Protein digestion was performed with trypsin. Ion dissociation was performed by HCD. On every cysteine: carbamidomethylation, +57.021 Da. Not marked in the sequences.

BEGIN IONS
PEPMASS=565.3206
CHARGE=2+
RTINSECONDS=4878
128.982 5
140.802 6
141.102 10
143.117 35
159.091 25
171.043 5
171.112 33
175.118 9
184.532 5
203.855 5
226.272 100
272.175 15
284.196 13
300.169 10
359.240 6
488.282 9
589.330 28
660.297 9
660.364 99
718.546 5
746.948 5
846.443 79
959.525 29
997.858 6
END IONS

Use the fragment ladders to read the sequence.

The precursor sits at m/z 565.3206 with charge 2+, so the neutral mass is 1128.627 Da.

Here is the y series, read from the C-terminus and starting from water plus a proton (19.018):
y1 175.118: +156.100 = R
y3 359.240: +184.122 = a gap consistent with A + L/I
y4 488.282: +129.042 = E
y5 589.330: +101.048 = T
y6 660.364: +71.034 = A
y7 846.443: +186.079 = W
y8 959.525: +113.082 = L/I
From the final y ion to the full peptide (MH+): 170.11 = a gap consistent with A + V, or G + L/I

b series, read from the N-terminus, beginning at a proton (1.007):
b2 171.112: +170.105 = a gap consistent with A + V, or G + L/I
b3 284.196: +113.084 = L/I

Reading, N- to C-terminus: <170.105>LWATE<184.122>R (unresolved stretches are given as masses). Any L could be I.

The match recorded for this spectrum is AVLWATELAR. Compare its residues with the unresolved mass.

AV weighs 170.106, for the gap of 170.105.
LA weighs 184.121, for the gap of 184.122.
Its calculated mass is 1128.629 Da, and the precursor gives 1128.627.

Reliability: very strong, 99%
Ion assignments: 175.118 [y1], 359.240 [y3], 488.282 [y4], 589.330 [y5], 660.364 [y6], 846.443 [y7], 959.525 [y8], 171.112 [b2], 284.196 [b3], 143.117 [a2], 272.175 [internal-LW-28], 300.169 [internal-LW], 159.091 [imm. W]